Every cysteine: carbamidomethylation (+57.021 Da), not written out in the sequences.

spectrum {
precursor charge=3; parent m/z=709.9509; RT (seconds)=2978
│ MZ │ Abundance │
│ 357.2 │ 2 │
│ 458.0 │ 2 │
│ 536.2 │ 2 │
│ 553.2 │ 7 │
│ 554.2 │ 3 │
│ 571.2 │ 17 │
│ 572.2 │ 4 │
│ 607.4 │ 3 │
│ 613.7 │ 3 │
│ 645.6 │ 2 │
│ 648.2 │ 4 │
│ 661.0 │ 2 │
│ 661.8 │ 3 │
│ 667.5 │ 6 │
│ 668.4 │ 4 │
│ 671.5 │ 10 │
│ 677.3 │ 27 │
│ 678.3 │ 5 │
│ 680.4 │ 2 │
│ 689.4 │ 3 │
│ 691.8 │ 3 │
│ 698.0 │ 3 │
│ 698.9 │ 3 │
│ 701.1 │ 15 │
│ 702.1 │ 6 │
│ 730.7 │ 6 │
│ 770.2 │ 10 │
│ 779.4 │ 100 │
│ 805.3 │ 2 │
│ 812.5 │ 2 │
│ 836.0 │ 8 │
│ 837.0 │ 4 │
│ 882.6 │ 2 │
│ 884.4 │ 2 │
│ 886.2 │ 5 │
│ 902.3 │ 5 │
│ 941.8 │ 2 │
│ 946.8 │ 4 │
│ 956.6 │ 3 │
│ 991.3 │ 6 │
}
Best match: NLETLPSFS[Phospho]S[Phospho]DEEDSVAK
Match probability: 65%
Close rivals: NLETLPS[Phospho]FSS[Phospho]DEEDSVAK - 10%; NLETLPS[Phospho]FS[Phospho]SDEEDSVAK - 5%
Same sequence; the site is what is uncertain.
Precursor neutral mass: 2126.831 Da
Fragment assignments (first sequence): y13++ 779.4; p-H3PO4+++ 677.3; b5 571.2; y13-H2O++ 770.2; y14++ 836.0; b17++ 991.3; y6 648.2; b5 isotope 572.2; b12-H3PO4++ 691.8; y10++ 613.7; b3 357.2; b8-H2O 884.4; b4 458.0; b13++ 805.3

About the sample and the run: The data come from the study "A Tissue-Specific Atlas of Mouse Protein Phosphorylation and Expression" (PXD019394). This one is from Mus musculus. Sample details: run type: fraction series; material: testis; extract: phosphopeptides, SCX-IMAC enrichment; fraction: 2. Proteolysis: trypsin. The fragmentation method was CID, and the measurements were made on LTQ Orbitrap. Expect fragment mass errors of up to 0.5 m/z.